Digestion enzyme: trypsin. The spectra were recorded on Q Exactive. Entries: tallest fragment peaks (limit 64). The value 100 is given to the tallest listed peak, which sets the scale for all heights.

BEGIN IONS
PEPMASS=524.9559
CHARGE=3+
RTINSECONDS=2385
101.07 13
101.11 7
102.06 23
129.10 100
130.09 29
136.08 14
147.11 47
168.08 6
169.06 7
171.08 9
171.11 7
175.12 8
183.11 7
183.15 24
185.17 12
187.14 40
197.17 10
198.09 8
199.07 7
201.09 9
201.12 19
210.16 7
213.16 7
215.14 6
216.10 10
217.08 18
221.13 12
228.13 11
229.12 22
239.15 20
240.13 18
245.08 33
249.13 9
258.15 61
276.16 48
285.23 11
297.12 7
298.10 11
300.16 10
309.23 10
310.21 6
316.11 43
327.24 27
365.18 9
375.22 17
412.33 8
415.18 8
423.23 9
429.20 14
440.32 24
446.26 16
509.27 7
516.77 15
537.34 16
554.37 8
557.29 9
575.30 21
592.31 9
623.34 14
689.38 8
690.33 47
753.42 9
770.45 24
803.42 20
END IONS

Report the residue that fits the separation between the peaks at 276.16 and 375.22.
The residue matching the gap of 99.06 is valine (V), residue mass 99.07.

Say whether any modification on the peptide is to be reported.
No, nothing to report.

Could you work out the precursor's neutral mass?
In daltons, 1571.846, from (m/z − 1.00728) × 3.

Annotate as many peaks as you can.
147.11 → y1
276.16 → y2
375.22 → y3
446.26 → y4
575.30 → y5
690.33 → y6
803.42 → y7
327.24 → b3
440.32 → b4
554.37 → b5
770.45 → b7
129.10 → y1-H2O
130.09 → y1-NH3
258.15 → y2-H2O
557.29 → y5-H2O
210.16 → b2-H2O
309.23 → b3-H2O
310.21 → b3-NH3
537.34 → b5-NH3
753.42 → b7-NH3
101.11 → a1
412.33 → a4
171.11 → AV internal
185.17 → VI-CO internal
198.09 → NT-H2O internal
199.07 → TD-H2O internal
201.09 → EA internal
201.12 → DL-CO internal
213.16 → VI internal
216.10 → NT internal
217.08 → TD internal
228.13 → IN internal
229.12 → DL internal
245.08 → DE internal
298.10 → DEA-H2O internal
300.16 → EAV internal
316.11 → DEA internal
415.18 → DEAV internal
429.20 → LDEA internal
102.06 → Imm-E

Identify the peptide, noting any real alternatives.
KVVINTDLDEAVEK - firm, 99%

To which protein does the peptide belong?
ATP-dependent zinc metalloprotease FtsH (ftsH, A0A0B7GPU4, Treponema phagedenis), residues 430 to 443.

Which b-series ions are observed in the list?
b3, b4, b5 and b7.